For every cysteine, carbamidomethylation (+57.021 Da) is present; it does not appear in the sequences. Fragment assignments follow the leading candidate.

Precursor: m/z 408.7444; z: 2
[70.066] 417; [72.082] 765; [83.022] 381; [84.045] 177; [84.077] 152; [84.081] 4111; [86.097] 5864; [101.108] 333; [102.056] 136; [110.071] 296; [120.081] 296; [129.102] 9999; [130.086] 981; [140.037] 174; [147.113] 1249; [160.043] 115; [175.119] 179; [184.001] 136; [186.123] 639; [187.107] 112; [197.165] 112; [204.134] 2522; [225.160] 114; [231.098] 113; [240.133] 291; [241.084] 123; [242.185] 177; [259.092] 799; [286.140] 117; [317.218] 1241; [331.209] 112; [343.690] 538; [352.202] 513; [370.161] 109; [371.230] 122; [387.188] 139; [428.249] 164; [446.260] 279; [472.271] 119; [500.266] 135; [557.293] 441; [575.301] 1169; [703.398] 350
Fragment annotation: 147.113 y1 +K | 204.134 y2 +G | 317.218 y3 +I | 446.260 y4 +E | 575.301 y5 +E | 703.398 y6 +K | 352.202 y6^2 | 242.185 b2 +LK | 371.230 b3 +E | 500.266 b4 +E | 129.102 y1-H2O | 130.086 y1-NH3 | 186.123 y2-H2O | 187.107 y2-NH3 | 428.249 y4-H2O | 557.293 y5-H2O | 343.690 y6-NH3^2 | 225.160 b2-NH3 | 231.098 int(EE-CO) | 259.092 int(EE) | 387.188 int(KEE) | 84.045 imm(E-H2O) | 84.081 imm(K-NH3) | 86.097 imm(L/I) | 101.108 imm(K) | 102.056 imm(E)
Top hit: LKEEIGK
Est. probability: 0.95
Chemical formula: C36H65N9O12
Theoretical neutral mass: 815.4753 Da
Precursor error: -1.2 ppm
Explained intensity: 89%
Cleavages seen: 6 of 6
Measured neutral mass: 815.474 Da

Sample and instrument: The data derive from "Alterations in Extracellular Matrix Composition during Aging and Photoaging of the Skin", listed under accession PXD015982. Sample source (organism): Homo sapiens. Recorded for this sample: material: skin, inner arm (sun-protected); extract: cellular fraction (NaCl/CHAPS). The proteins had been digested by trypsin. Instrument for these spectra: LTQ Orbitrap Velos.